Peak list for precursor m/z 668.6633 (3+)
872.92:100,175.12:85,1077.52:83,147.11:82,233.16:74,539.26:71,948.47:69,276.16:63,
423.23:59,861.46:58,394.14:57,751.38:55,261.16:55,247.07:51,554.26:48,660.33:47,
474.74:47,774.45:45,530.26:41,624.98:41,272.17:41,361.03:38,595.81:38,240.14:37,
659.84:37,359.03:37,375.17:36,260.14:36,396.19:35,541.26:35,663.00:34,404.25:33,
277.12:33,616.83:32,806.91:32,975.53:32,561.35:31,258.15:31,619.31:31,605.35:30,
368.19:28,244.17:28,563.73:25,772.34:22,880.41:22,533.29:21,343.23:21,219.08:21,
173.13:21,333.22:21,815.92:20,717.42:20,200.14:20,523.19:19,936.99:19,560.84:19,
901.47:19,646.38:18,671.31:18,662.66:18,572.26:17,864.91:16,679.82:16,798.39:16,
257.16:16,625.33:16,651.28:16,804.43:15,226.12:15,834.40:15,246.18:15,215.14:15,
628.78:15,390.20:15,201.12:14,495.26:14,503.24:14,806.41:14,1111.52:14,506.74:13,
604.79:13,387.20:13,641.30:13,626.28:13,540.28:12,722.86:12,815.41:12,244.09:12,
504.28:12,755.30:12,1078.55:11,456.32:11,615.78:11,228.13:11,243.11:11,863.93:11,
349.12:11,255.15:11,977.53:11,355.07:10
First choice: MKDQGPDKENSGAIEASVK 99%
Mods: none
Calculated mass: 2002.9630 Da
Precursor error: +2.5 ppm
Matched intensity: 34%
Cleavages seen: 16 of 18
Source protein: Protein virilizer homolog (VIRMA, Q69YN4)
Protein positions: 366-384
Taxon: Homo sapiens
Stretches of unproven order: P6-D7, K8-E9
Peak labels:
y17++	872.92
y1	147.11
y9	861.46
y15++	751.38
y8	774.45
y18+++	624.98
b3	375.17
b2	260.14
prec-NH3+++	663.00
y4	404.25
y12++	616.83
y16-NH3++	806.91
y10	975.53
y5-H2O++	258.15
b7	772.34
y5	533.29
y3	333.22
y16++ iso1	815.92
y7	717.42
y18++	936.99
y6	646.38
int PDKENS	671.31
prec-H2O+++	662.66
b10++	572.26
b13++	679.82
y2	246.18
b4	503.24
y16-H2O++	806.41
y14++	722.86
y16++	815.41
b7-NH3	755.30
b11++	615.78
b2-NH3	243.11
y17-H2O++	863.93

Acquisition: Organisms in this study: Homo sapiens and Mus musculus. The digestion used trypsin. For these measurements the instrument was Q Exactive.